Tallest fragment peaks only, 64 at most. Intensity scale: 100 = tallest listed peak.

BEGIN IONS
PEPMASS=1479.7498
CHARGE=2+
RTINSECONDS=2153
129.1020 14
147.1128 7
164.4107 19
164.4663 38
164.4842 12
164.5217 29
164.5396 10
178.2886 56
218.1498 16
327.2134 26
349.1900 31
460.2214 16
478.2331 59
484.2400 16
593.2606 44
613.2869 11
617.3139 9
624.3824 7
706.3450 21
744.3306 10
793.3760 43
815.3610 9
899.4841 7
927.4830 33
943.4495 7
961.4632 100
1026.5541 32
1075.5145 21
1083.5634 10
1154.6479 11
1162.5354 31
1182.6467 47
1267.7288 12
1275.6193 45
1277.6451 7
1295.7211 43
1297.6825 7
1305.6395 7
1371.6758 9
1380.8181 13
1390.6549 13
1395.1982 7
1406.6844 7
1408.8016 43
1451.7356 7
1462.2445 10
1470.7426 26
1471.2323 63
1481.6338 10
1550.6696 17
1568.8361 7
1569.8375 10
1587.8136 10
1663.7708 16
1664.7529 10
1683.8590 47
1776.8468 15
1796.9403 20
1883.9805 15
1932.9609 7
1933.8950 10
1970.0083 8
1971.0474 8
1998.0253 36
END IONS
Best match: LGRPSLSSEVGVIIC(+57.02)DISNPASLDEMAK (99%)
Error: +0.4 ppm | From protein: Saccharopine dehydrogenase-like oxidoreductase (Sccpdh, Q8R127)
Peaks accounted for:
y9	961.4632
parent-17^2	1471.2323
y4	478.2331
b16	1683.8590
b12	1182.6467
y12	1275.6193
y5	593.2606
b13	1295.7211
b14	1408.8016
y7	793.3760
b19	1998.0253
b9	927.4830
b10	1026.5541
y11	1162.5354
y3	349.1900
parent-18^2	1470.7426
b3	327.2134
y6	706.3450
y10	1075.5145
b17	1796.9403
y14	1550.6696
y2	218.1498
y4-18	460.2214
y15	1663.7708
internal-PASLD	484.2400
b18	1883.9805
y16	1776.8468
y1-18	129.1020
a14	1380.8181
y13	1390.6549
a13	1267.7288
a12	1154.6479
b11	1083.5634
b15+i	1569.8375
b6	624.3824
b15	1568.8361
y1	147.1128
y9-18	943.4495
y18	1932.9609
b25^2	1305.6395
b27^2	1406.6844

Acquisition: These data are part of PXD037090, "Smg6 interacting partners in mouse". Derived from Mus musculus. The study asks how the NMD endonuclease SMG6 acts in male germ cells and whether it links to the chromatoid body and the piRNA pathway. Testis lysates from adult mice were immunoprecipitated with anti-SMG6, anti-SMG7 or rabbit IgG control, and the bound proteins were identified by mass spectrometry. Conditions of this sample: material: chromatoid body from testis; genotype: Smg6 germ-cell conditional knockout (Ngn3-Cre); extract: DDX4 immunoprecipitation (chromatoid body isolation). Proteins were proteolysed with trypsin. Mass spectrometer: LTQ Orbitrap Elite. Fragmentation method: HCD.